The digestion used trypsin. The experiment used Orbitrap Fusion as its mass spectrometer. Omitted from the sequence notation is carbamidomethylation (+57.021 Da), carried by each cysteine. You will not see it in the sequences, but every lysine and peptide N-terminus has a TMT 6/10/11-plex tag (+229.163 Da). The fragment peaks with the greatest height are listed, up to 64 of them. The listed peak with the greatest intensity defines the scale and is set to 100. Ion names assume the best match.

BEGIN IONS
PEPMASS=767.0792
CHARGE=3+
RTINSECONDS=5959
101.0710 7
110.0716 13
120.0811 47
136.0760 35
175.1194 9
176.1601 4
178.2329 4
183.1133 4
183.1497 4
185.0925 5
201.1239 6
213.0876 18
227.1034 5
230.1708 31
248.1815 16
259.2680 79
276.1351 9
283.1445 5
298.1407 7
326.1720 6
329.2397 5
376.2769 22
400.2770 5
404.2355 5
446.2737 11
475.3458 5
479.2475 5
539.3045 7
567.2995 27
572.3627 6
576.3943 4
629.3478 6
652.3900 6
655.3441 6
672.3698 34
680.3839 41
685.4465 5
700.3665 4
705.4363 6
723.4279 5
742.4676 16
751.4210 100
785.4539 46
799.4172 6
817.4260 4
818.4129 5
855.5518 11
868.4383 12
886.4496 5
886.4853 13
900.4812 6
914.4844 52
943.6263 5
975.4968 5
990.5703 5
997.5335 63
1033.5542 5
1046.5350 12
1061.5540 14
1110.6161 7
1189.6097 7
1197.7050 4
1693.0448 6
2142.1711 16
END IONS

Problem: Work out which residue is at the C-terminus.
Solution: R = arginine.

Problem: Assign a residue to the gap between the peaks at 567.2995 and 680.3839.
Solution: The peaks are 113.0844 apart, matching leucine or isoleucine (L/I) with residue mass 113.0841.

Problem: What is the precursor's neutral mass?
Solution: 2298.216 Da, the result of (m/z minus 1.00728) times 3.

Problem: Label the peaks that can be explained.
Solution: y1 +R at 175.1194, y4 +ASL at 446.2737, y6 +PE at 672.3698, y7 +I at 785.4539, y8 +D at 900.4812, y9 +P at 997.5335, y10 +L at 1110.6161, b2 +SS at 404.2355, b3 +Y at 567.2995, b4 +I at 680.3839, b5 +A at 751.4210, b6 +Y at 914.4844, b7 +F at 1061.5540, b8 +Q at 1189.6097, y6-NH3 at 655.3441, a3 at 539.3045, a4 at 652.3900, a5 at 723.4279, a6 at 886.4853, a7 at 1033.5542, SL-H2O internal at 183.1133, PD-CO internal at 185.0925, SL internal at 201.1239, PD internal at 213.0876, PE internal at 227.1034, FQ internal at 276.1351, PEA internal at 298.1407, LPD internal at 326.1720, immonium Q at 101.0710, immonium F at 120.0811, immonium Y at 136.0760, tag ion at 230.1708

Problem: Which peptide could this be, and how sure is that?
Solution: {"SSYIAYFQLPDIPEASLR": 0.99}
Likely co-fragmented peptide: VATAIGLLGGDIGEVETVK, charge 3, m/z 767.46; its peaks: y1 at 376.2769, b2 at 400.2770, y2 at 475.3458, b4 at 572.3627, y3 at 576.3943, b5 at 685.4465, y4 at 705.4363, b6 at 742.4676, b7 at 855.5518, y7 at 990.5703, b11 at 1197.7050